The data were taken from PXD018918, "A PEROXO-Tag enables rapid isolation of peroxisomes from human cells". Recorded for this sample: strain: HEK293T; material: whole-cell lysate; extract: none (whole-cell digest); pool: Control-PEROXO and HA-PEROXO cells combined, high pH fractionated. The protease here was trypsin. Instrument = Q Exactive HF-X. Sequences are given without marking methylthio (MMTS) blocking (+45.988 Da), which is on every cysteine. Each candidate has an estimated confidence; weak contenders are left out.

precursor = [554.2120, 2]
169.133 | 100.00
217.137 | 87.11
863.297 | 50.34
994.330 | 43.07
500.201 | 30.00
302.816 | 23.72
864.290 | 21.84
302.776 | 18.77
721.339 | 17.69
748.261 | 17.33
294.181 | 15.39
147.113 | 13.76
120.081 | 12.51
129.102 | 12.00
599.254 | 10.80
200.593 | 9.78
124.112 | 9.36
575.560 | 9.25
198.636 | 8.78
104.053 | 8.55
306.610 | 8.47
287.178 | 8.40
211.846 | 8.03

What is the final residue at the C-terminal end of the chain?
Lysine, i.e. K.

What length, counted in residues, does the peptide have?
9 amino acid residues.

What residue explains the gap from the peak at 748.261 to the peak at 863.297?
The gap comes to 115.036. The residue that fits is aspartate (D), residue mass 115.027.

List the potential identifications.
#1 IMDCVGCFK (0.99)

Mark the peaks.
m/z 104.053: imm M
m/z 120.081: imm F
m/z 129.102: y1-18
m/z 147.113: y1
m/z 217.137: a2
m/z 294.181: y2
m/z 500.201: y4
m/z 748.261: y6
m/z 863.297: y7
m/z 994.330: y8

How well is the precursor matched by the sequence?
Compared with the calculated m/z (554.2118), the error amounts to +0.3 ppm.

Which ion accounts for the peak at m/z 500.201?
The m/z 500.201 peak is y4, meaning the last 4 residues (GCFK), charge 1+.

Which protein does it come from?
ERO1-like protein alpha (ERO1A, Q96HE7), residues 388 to 396.